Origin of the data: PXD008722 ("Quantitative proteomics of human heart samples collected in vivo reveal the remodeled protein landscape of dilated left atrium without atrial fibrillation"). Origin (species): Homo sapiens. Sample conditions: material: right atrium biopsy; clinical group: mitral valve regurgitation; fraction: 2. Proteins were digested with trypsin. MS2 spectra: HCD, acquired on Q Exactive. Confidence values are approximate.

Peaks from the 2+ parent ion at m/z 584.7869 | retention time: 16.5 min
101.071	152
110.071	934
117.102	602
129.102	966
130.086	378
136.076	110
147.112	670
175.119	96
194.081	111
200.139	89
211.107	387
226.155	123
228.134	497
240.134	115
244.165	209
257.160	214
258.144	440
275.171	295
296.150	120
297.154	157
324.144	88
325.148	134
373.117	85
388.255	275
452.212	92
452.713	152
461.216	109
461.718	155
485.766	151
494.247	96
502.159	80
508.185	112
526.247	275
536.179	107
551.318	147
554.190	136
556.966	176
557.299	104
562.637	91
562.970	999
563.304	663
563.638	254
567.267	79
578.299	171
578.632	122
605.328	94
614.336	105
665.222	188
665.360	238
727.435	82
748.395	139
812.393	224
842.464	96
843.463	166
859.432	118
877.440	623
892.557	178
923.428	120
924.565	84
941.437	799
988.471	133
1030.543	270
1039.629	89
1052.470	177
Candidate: VQEM(+15.99)NYIQK
ID confidence: near certain
Chemical formula: C50H81N13O17S
Precursor error: -0.1 ppm
Bonds covered: 7 of 8
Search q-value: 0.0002
Protein: Long-chain-fatty-acid--CoA ligase 4 (ACSL4, O60488)
Neutral mass: 1167.559 Da
Order taken from the database: V1-Q2
Ion assignments: {"immonium Q": 101.07, "y1-H2O": 129.10, "y1-NH3": 130.09, "immonium Y": 136.08, "y1": 147.11, "a2": 200.14, "b2-NH3": 211.11, "b2": 228.13, "y2-H2O": 257.16, "y2-NH3": 258.14, "y2": 275.17, "y3": 388.26, "y8-H2O^2+": 526.25, "y4": 551.32, "int EM(+15.99)NY": 554.19, "y5": 665.36, "y6-CH4SO": 748.40, "y6": 812.39, "y7-CH4SO": 877.44, "y7-H2O": 923.43, "y7": 941.44, "y8-NH3": 1052.47}